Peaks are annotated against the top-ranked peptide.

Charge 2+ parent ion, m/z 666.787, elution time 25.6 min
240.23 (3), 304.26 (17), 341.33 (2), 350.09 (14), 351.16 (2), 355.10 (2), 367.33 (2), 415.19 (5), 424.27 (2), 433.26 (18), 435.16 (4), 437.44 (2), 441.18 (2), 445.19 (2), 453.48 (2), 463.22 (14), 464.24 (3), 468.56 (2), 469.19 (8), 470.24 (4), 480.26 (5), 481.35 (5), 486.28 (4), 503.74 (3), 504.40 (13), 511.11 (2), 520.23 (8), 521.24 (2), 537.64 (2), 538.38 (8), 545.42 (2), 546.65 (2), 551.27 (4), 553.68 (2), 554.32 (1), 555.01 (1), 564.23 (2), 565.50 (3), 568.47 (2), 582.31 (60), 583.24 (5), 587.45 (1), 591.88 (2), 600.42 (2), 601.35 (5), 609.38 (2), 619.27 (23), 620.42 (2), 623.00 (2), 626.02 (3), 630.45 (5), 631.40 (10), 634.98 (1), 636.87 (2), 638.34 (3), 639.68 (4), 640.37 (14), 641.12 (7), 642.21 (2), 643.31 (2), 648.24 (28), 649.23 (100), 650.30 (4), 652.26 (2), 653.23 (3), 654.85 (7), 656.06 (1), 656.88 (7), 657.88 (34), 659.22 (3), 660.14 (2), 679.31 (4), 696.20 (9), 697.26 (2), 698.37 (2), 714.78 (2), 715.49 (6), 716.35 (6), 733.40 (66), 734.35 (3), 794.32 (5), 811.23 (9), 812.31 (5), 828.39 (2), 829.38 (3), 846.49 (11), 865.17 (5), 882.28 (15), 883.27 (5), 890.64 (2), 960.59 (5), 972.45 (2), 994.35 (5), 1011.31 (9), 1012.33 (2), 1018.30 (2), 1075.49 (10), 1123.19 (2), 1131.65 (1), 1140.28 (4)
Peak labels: b2-H2O = 240.23, y2 = 304.26, y3 = 433.26, b4-H2O = 469.19, y4-H2O = 486.28, y4 = 504.40, b5-H2O = 582.31, b5 = 600.42, y5-H2O = 601.35, y5 = 619.27, y5 isotope = 620.42, precursor-H2O++ = 657.88, y6-NH3 = 716.35, y6 = 733.40, y6 isotope = 734.35, b7 = 829.38, y7 = 846.49, y8 = 960.59, y9 = 1075.49
ID: EQDNLNDAEER (99%)
Modified residues: none | Chemical formula: C51H81N17O25 | Monoisotopic mass: 1331.5590 Da | Matched intensity: 40% | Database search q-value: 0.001 | Source protein: Myosin-6 (Myh6, Q02566) | Residues: 896-906 | Species: Mus musculus | Observed mass: 1331.559 Da | Stretches of unproven order: E1-Q2, E10-R11

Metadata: Material from Mus musculus was analysed. Sample conditions: material: heart ventricle lysate; treatment: IgG isotype control antibody. Cleaved with trypsin. For these measurements the instrument was LTQ Orbitrap Discovery and fragmentation was done by CID. Expect fragment mass errors of up to 0.5 m/z.